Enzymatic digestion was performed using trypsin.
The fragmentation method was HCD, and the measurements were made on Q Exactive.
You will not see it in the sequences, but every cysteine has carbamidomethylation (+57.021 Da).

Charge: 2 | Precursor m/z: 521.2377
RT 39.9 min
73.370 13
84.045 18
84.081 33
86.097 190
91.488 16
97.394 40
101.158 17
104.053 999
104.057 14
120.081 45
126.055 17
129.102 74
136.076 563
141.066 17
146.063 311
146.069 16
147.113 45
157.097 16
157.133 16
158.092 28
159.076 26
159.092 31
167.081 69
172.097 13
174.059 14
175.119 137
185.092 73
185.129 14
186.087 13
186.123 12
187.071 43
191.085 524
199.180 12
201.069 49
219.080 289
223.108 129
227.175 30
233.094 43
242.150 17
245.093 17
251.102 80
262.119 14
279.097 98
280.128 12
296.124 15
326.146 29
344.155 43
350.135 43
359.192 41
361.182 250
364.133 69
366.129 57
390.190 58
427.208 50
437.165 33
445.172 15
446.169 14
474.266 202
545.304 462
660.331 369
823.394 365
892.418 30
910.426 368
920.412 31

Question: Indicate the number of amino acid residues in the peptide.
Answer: Residue count: 9.

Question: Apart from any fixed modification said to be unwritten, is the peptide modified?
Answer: No, there is none to report.

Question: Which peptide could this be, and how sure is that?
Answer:
1. MSYDALGER: 0.99

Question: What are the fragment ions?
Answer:
Imm-E-H2O: 84.045
Imm-L/I: 86.097
Imm-M: 104.053
Imm-Y: 136.076
internal-AL-CO: 157.133
y1-NH3: 158.092
internal-DA-CO: 159.076
y1: 175.119
internal-AL: 185.129
internal-DA: 187.071
a2: 191.085
b2-H2O: 201.069
b2: 219.080
internal-SY-CO: 223.108
internal-ALG: 242.150
internal-SY: 251.102
internal-YD: 279.097
y3-NH3: 344.155
internal-YDA: 350.135
y3: 361.182
b3-H2O: 364.133
internal-SYD: 366.129
internal-SYDA: 437.165
y4: 474.266
y5: 545.304
y6: 660.331
y7: 823.394
y8-H2O: 892.418
y8: 910.426